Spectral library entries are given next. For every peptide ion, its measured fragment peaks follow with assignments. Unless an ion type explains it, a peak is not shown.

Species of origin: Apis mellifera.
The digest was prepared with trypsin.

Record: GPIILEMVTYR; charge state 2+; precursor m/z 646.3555
70.07 17 Imm-P
86.10 42 Imm-L/I
127.09 76 a2
155.08 100 b2
157.11 4 y1-H2O
175.12 23 y1
183.15 17 int. PI-CO
211.14 9 int. PI
240.17 34 a3
250.15 7 b3-H2O
268.16 87 b3
321.16 4 y2-NH3
381.25 16 b4
439.23 32 y3
538.29 12 y4
623.39 4 b6
669.34 38 y5
780.37 9 y6-H2O
798.38 77 y6
911.45 64 y7
1024.55 59 y8
1137.60 8 y9
Certainty: 0.99

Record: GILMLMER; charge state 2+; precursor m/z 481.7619
86.10 82 Imm-L/I
104.05 13 Imm-M
143.12 100 a2
158.10 5 y1-NH3
171.11 47 b2
175.12 13 y1
217.14 65 int. LM-CO
245.13 23 int. LM
287.12 3 y2-NH3
304.16 34 y2
418.17 9 y3-NH3
435.20 35 y3
505.22 2 int. MLME
531.25 12 y4-NH3
548.29 54 y4
662.27 9 y5-NH3
679.33 76 y5
792.41 62 y6
Certainty: 0.99

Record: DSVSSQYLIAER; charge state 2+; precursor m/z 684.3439
72.08 85 Imm-V
84.04 4 Imm-E-H2O
101.07 20 Imm-Q
159.11 11 int. SV-CO
187.11 14 int. SV
203.07 44 b2
274.14 11 a3
284.12 64 b3-H2O
302.14 16 b3
304.16 18 y2
358.16 5 y3-NH3
371.16 5 b4-H2O
375.20 70 y3
379.16 11 int. SQY
389.18 6 b4
471.27 6 y4-NH3
488.28 43 y4
601.37 36 y5
764.43 53 y6
767.33 19 b7
875.46 6 y7-NH3
892.49 27 y7
979.52 56 y8
1048.53 8 y9-H2O
1066.55 100 y9
Certainty: 0.99